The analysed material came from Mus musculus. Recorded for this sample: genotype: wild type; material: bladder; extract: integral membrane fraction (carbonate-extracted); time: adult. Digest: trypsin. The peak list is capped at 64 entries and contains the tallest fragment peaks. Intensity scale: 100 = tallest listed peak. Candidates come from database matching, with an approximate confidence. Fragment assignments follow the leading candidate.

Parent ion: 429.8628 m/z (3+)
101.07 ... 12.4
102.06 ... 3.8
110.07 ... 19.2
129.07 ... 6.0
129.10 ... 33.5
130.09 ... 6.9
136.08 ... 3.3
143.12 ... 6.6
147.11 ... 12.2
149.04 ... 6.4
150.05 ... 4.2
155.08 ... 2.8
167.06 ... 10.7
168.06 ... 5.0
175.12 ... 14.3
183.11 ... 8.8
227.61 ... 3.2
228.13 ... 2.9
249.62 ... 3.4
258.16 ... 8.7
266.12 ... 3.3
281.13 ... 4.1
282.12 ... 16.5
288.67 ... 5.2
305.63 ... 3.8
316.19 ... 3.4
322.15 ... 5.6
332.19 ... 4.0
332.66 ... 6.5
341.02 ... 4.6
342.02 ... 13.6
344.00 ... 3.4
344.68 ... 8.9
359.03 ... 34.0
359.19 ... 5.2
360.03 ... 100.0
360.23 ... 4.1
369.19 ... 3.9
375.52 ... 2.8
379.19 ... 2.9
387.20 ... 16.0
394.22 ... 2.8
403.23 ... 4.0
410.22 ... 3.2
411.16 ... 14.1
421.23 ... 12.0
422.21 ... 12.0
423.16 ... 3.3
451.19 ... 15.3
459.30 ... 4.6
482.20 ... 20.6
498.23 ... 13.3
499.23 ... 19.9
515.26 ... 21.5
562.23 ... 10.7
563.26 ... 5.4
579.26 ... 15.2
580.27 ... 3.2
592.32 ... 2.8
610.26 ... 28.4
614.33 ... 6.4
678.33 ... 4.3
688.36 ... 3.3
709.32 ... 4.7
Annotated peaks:
610.26	b5
515.26	y4-64
482.20	b4
110.07	imm H
282.12	b2
387.20	y3-64
451.19	y3
579.26	y4
175.12	y1
411.16	b3
101.07	imm Q
562.23	y4-17
258.16	y2-64
614.33	y5-64
322.15	y2
709.32	b6
678.33	y5
281.13	y4-18^2+
102.06	imm E
305.63	b5^2+
Interpretation: SH[Carbamidomethyl]EAQVQEM[Oxidation]R
Confidence: tentative, 50%
Close rivals: [Carbamidomethyl]-SHEAQVQEM[Oxidation]R [doubtful, 25%]